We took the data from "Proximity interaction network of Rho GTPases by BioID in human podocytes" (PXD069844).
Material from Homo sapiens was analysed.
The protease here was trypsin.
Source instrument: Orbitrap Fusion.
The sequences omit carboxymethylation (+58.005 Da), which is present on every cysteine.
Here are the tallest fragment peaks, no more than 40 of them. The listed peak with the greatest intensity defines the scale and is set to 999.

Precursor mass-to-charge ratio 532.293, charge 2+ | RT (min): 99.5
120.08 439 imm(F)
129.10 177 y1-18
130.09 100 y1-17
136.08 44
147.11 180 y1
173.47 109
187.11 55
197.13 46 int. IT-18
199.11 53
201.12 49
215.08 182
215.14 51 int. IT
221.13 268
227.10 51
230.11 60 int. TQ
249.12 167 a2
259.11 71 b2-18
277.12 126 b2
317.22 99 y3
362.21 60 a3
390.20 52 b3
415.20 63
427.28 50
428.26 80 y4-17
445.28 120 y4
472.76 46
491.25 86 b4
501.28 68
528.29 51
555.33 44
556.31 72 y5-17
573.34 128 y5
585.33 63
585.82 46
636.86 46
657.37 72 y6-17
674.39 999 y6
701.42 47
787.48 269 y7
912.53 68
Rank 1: (fo)-TFITQQGIK (confidence 90%)
Modified residues: formylation on the N-terminus
Elemental formula: C48H78N12O15
Monoisotopic mass: 1062.5710 Da
Matched intensity: 71%
Bonds covered: 6 of 8
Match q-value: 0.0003
Taxon: Homo sapiens